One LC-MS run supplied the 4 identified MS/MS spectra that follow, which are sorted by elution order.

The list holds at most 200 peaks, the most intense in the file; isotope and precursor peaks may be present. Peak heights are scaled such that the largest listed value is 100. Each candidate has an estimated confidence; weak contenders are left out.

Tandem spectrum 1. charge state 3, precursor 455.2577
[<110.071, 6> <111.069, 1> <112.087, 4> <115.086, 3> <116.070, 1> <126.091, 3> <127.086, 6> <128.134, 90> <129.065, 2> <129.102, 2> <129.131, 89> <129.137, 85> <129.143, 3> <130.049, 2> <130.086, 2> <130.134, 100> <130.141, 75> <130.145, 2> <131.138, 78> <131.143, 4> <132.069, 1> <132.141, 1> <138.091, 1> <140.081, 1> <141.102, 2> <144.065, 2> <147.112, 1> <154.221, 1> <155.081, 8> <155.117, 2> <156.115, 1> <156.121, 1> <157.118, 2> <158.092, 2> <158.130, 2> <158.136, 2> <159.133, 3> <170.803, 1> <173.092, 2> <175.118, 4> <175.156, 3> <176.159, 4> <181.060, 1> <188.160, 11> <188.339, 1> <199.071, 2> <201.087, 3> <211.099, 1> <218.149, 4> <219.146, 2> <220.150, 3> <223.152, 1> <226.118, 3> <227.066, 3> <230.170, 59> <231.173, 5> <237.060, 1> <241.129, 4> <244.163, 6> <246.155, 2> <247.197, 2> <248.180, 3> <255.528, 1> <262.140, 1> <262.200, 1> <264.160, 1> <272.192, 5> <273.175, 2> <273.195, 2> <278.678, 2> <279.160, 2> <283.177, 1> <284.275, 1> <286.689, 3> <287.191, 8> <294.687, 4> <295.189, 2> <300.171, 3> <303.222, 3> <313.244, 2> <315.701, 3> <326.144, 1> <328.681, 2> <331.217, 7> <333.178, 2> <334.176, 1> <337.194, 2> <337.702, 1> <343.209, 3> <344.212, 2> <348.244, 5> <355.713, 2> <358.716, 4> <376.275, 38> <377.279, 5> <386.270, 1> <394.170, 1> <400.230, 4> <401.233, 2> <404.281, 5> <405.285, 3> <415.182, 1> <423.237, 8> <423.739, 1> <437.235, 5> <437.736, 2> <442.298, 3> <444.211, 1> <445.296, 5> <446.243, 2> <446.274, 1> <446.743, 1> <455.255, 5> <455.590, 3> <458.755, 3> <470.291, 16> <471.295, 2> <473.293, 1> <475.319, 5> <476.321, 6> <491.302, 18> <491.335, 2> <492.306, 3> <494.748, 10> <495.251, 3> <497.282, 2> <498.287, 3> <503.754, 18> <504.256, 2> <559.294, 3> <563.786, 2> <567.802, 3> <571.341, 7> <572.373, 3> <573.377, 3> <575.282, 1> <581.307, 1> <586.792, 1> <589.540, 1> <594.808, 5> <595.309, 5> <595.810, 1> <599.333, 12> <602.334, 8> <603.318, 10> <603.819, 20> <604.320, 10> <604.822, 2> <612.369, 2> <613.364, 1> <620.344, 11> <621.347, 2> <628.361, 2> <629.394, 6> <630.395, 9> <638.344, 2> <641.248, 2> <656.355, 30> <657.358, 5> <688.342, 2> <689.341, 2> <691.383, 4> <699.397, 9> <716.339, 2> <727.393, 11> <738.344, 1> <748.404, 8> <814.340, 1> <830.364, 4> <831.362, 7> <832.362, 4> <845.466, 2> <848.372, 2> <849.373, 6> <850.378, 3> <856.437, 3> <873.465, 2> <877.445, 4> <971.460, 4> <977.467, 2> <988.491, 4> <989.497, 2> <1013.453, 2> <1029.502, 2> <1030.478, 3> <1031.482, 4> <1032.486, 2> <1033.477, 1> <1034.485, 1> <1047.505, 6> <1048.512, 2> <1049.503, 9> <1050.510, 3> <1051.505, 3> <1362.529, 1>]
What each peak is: 112.087 imm R-NH3 | 128.134 tag reporter | 129.131 tag reporter | 129.137 tag reporter | 129.143 tag reporter | 130.134 tag reporter | 130.141 tag reporter | 130.145 tag reporter | 131.138 tag reporter | 131.143 tag reporter | 132.141 tag reporter 13C | 230.170 intact tag | 231.173 intact tag 13C | 244.163 b2++ | 246.155 y2++ | 300.171 b3-NH3++ | 303.222 a1 | 328.681 b4-NH3++ | 331.217 b1 | 337.194 b4++ | 376.275 y1 | 377.279 y1 13C | 437.235 b6++ | 437.736 b6++ 13C | 455.255 prec+++ | 455.590 prec+++ 13C | 470.291 b2-NH3 | 471.295 b2-NH3 13C | 473.293 y2-H2O | 491.302 y2 | 492.306 y2 13C | 494.748 b7++ | 495.251 b7++ 13C | 599.333 b3-NH3 | 602.334 y3-H2O | 603.318 y3-NH3 | 620.344 y3 | 621.347 y3 13C | 656.355 b4-NH3 | 657.358 b4-NH3 13C | 691.383 y4 | 727.393 b5-NH3 | 748.404 y5 | 845.466 a6 | 856.437 b6-NH3 | 873.465 b6 | 877.445 y6 | 971.460 b7-NH3 | 988.491 b7 | 989.497 b7 13C
Possible sequences: {"[+229.1629]-TREGAEDK[+229.1629]": "confident, 99%"}
Formula: C51[13C]8H100N14[15N]2O20 | Theoretical neutral mass: 1362.7509 Da | Precursor neutral mass: 1362.751 Da | Residues the ladder does not order: none

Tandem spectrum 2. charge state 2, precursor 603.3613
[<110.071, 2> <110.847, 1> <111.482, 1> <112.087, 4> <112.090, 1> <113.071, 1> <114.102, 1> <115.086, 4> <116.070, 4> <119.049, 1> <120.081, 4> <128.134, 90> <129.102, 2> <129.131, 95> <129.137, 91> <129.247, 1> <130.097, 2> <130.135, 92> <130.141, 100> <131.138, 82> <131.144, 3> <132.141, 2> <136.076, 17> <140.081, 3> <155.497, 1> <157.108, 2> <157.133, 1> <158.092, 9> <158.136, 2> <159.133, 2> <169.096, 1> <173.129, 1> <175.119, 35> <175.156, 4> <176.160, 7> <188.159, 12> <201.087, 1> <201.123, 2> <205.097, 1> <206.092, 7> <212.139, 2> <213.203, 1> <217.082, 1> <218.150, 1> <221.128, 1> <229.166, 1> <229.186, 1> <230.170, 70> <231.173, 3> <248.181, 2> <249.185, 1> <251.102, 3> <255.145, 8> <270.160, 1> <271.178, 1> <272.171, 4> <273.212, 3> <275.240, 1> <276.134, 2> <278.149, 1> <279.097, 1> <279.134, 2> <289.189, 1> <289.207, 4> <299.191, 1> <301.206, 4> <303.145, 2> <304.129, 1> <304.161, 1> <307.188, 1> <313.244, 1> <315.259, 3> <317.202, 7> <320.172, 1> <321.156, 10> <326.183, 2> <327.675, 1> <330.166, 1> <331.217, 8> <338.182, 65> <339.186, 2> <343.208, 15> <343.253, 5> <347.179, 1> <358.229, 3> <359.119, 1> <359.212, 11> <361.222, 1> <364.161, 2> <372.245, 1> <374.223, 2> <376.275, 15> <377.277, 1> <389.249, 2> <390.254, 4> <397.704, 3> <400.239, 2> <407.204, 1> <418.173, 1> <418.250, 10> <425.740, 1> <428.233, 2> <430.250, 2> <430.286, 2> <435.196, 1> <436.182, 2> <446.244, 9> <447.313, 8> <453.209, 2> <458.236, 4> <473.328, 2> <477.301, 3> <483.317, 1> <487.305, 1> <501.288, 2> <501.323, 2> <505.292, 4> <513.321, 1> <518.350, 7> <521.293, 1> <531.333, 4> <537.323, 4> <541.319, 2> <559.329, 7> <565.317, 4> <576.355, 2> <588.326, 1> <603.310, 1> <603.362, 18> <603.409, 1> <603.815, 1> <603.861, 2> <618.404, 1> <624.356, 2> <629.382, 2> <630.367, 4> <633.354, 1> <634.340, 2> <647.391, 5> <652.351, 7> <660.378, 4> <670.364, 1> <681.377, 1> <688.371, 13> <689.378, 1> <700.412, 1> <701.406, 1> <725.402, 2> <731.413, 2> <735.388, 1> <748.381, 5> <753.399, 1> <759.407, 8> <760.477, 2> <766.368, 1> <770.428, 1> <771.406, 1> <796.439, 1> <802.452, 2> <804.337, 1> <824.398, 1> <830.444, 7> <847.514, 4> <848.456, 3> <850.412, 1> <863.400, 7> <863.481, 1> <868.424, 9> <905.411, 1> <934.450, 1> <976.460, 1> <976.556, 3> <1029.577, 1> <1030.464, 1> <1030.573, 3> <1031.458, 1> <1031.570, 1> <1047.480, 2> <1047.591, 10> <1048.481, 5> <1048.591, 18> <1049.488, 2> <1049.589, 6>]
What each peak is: 128.134 tag reporter | 129.131 tag reporter | 129.137 tag reporter | 130.135 tag reporter | 130.141 tag reporter | 131.138 tag reporter | 131.144 tag reporter | 132.141 tag reporter 13C | 230.170 intact tag | 231.173 intact tag 13C | 330.166 internal SLE | 331.217 a1 | 359.212 b1 | 376.275 y1 | 377.277 y1 13C | 418.250 a2 | 428.233 b2-H2O | 430.286 y2-NH3 | 446.244 b2 | 447.313 y2 | 501.323 y3-NH3 | 518.350 y3 | 531.333 a3 | 541.319 b3-H2O | 559.329 b3 | 603.362 prec++ | 603.861 prec++ 13C | 629.382 y4-H2O | 630.367 y4-NH3 | 647.391 y4 | 660.378 a4 | 670.364 b4-H2O | 688.371 b4 | 689.378 b4 13C | 731.413 a5 | 759.407 b5 | 760.477 y5 | 802.452 a6 | 830.444 b6 | 847.514 y6
Possible sequences: {"[+229.1629]-ESLEAAK[+229.1629]": "confident, 99%"}
Formula: C47[13C]8H94N10[15N]2O17 | Theoretical neutral mass: 1204.7069 Da | Precursor neutral mass: 1204.708 Da | Residues the ladder does not order: none

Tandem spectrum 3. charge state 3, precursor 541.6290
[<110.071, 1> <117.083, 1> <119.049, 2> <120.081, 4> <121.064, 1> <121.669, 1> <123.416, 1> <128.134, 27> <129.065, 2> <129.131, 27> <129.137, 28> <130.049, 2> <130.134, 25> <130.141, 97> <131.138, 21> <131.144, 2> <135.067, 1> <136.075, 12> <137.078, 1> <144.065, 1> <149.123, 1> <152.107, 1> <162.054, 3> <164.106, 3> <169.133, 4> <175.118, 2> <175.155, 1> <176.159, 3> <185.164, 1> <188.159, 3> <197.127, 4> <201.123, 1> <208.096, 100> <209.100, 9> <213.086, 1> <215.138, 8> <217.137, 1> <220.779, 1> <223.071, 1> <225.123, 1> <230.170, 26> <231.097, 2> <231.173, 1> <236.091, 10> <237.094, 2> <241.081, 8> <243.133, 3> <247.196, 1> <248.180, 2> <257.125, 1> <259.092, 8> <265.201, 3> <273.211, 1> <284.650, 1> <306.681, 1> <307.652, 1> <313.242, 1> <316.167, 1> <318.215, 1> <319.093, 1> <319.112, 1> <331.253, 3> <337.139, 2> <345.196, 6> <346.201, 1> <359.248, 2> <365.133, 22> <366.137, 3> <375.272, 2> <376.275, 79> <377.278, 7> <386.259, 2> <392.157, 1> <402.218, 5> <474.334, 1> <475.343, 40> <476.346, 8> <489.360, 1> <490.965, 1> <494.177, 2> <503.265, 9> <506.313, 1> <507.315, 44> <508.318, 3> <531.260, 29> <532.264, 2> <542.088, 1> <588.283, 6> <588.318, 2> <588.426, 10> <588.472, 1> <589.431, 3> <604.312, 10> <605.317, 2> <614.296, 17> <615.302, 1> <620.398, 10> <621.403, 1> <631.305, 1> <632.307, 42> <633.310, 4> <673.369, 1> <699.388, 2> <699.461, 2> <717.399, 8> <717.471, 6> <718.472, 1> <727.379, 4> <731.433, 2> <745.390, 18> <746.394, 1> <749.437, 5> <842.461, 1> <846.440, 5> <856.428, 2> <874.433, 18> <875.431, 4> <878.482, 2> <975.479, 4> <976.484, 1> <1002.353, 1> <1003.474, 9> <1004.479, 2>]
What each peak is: 128.134 tag reporter | 129.131 tag reporter | 129.137 tag reporter | 130.134 tag reporter | 130.141 tag reporter | 131.138 tag reporter | 131.144 tag reporter | 197.127 internal TL-H2O | 213.086 internal ET-H2O | 215.138 internal TL | 225.123 internal LE-H2O | 230.170 intact tag | 231.097 internal ET | 231.173 intact tag 13C | 241.081 internal EE-H2O | 243.133 internal LE | 259.092 internal EE | 345.196 b1 | 346.201 b1 13C | 359.248 y1-NH3 | 376.275 y1 | 377.278 y1 13C | 402.218 b2 | 503.265 a3 | 507.315 y2 | 508.318 y2 13C | 531.260 b3 | 532.264 b3 13C | 604.312 a4 | 605.317 a4 13C | 614.296 b4-H2O | 615.302 b4-H2O 13C | 620.398 y3 | 621.403 y3 13C | 632.307 b4 | 633.310 b4 13C | 717.399 a5 | 727.379 b5-H2O | 731.433 y4-H2O | 745.390 b5 | 746.394 b5 13C | 749.437 y4 | 846.440 a6 | 856.428 b6-H2O | 874.433 b6 | 875.431 b6 13C | 878.482 y5 | 975.479 a7 | 976.484 a7 13C | 1003.474 b7 | 1004.479 b7 13C
Possible sequences: {"[+229.1629]-DGETLEELMK[+229.1629]": "confident, 99%"}
Formula: C64[13C]8H121N13[15N]2O24S | Theoretical neutral mass: 1621.8639 Da | Precursor neutral mass: 1621.865 Da | Residues the ladder does not order: none

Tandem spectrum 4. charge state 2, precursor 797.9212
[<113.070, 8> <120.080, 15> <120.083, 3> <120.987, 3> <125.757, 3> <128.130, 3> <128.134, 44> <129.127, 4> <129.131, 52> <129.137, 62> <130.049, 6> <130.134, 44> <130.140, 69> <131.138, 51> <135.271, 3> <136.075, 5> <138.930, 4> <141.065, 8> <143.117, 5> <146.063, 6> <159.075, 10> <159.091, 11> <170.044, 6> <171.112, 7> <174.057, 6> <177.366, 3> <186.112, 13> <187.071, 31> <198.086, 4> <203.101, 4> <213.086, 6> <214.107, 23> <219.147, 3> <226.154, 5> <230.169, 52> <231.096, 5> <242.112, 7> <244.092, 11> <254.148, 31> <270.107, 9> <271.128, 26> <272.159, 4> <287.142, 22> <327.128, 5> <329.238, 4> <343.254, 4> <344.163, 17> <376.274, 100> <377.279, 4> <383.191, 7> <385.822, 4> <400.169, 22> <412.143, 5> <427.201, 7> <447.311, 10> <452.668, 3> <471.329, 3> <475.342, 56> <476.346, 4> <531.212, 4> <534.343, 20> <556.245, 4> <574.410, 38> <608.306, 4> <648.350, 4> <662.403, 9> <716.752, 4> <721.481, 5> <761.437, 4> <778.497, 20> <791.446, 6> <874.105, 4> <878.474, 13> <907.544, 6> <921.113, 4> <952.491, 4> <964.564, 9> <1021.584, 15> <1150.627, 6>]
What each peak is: 120.080 imm F | 128.130 tag reporter | 128.134 tag reporter | 129.127 tag reporter | 129.131 tag reporter | 129.137 tag reporter | 130.134 tag reporter | 130.140 tag reporter | 131.138 tag reporter | 141.065 internal GT-H2O | 143.117 internal LG-CO | 146.063 a1 | 159.075 internal GT | 171.112 internal LG | 174.057 b1 | 187.071 internal EG | 203.101 internal TE-CO | 213.086 internal TE-H2O | 230.169 intact tag | 231.096 internal TE | 244.092 internal EGG | 254.148 internal LGT-H2O | 272.159 internal LGT | 287.142 b2 | 344.163 b3 | 376.274 y1 | 377.279 y1 13C | 427.201 b4-H2O | 475.342 y2 | 476.346 y2 13C | 556.245 b5-H2O | 574.410 y3 | 721.481 y4 | 778.497 y5 | 907.544 y6 | 964.564 y7 | 1021.584 y8 | 1150.627 y9
Possible sequences: {"[+42.0106]-MLGTEGGEGFVVK[+229.1629]": "confident, 99%"}
Formula: C68[13C]4H116N15[15N]O22S | Theoretical neutral mass: 1593.8275 Da | Precursor neutral mass: 1593.828 Da | Residues the ladder does not order: none

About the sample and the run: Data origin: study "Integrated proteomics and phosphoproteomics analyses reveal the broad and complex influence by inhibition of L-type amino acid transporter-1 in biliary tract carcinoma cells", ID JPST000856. The analysed material came from Homo sapiens. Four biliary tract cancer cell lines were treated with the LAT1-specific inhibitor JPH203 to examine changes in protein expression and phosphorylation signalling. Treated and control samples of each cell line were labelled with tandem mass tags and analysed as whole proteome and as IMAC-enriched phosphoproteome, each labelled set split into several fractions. Experimental condition: strain: KKU-213; material: biliary tract cancer cells; extract: whole proteome. Protease for the digest: trypsin. Note that the instrument was Q Exactive.